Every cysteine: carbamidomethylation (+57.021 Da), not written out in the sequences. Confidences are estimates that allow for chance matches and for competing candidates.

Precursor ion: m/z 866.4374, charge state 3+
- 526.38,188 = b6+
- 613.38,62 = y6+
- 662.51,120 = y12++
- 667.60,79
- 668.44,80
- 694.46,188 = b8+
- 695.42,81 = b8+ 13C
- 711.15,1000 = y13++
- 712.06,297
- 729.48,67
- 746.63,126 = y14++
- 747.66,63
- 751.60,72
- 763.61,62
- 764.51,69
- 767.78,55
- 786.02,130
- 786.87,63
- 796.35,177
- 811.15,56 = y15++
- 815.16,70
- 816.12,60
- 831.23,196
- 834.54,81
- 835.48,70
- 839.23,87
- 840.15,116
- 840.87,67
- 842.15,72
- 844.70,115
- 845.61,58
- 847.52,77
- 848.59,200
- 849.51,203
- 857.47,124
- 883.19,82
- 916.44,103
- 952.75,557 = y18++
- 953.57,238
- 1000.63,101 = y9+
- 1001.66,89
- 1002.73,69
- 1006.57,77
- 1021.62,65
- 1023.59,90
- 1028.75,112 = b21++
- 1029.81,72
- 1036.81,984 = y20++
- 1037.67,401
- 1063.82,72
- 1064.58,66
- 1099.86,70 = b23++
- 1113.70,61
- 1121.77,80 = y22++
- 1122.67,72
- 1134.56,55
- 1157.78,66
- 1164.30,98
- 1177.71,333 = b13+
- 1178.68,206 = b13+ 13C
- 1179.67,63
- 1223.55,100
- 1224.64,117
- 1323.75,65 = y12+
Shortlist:
#1 GVQAGLPAPSVEAPPPEQMQAAAQPR - 0.90
Formula: C112H181N33O36S | Calculated mass: 2596.3068 Da | Share of listed intensity explained: 47% | Cleavages seen: 11 of 25 | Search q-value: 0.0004 | Source protein: RAP domain-containing protein (CHLRE_04g223150v5, A0A2K3DUD3)

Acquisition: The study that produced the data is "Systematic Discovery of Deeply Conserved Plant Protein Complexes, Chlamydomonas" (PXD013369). The biological material was derived from Chlamydomonas reinhardtii. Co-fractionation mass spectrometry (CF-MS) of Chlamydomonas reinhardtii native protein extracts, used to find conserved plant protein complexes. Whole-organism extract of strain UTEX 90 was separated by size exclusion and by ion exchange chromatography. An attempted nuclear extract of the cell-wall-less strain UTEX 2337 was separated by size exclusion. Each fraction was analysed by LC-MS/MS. Sample conditions: run type: fraction series; strain: UTEX 2337 (cell wall-less); material: whole cells; extract: nuclear extract (CelLytic PN kit); method: size exclusion fractionation (BioSep-SEC-s4000), Orbitrap Fusion; fraction: 34. The protease here was trypsin. Fragment masses are of low resolution, good to about 0.5 m/z.